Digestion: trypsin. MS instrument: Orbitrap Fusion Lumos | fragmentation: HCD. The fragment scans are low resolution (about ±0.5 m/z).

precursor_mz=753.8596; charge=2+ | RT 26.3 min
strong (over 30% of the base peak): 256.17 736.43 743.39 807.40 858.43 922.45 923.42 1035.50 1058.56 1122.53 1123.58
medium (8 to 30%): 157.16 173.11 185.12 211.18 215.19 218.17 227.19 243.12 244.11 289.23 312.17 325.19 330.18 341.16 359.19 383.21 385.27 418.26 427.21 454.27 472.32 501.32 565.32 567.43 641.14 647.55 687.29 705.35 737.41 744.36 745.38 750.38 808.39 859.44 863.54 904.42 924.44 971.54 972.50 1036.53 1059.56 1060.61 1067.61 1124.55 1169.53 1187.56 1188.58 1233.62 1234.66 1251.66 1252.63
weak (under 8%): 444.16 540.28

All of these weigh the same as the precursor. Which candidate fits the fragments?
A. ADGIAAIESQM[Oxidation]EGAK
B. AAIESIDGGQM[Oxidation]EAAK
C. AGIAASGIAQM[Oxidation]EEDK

Final answer: B, AAIESIDGGQM[Oxidation]EAAK. Totals of matched b and y ions: 4 for A, 13 for B and 3 for C.

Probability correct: 99%
Identified fragments: 218.17 is y2 | 256.17 is b3 | 289.23 is y3 | 385.27 is b4 | 418.26 is y4 | 444.16 is a5 | 454.27 is b5-H2O | 472.32 is b5 | 565.32 is y5 | 567.43 is b6-H2O | 750.38 is y7 | 807.40 is y8 | 808.39 is y8 iso1 | 904.42 is y9-H2O | 922.45 is y9 | 923.42 is y9 iso1 | 1035.50 is y10 | 1036.53 is y10 iso1 | 1122.53 is y11 | 1123.58 is y11 iso1 | 1251.66 is y12 | 1252.63 is y12 iso1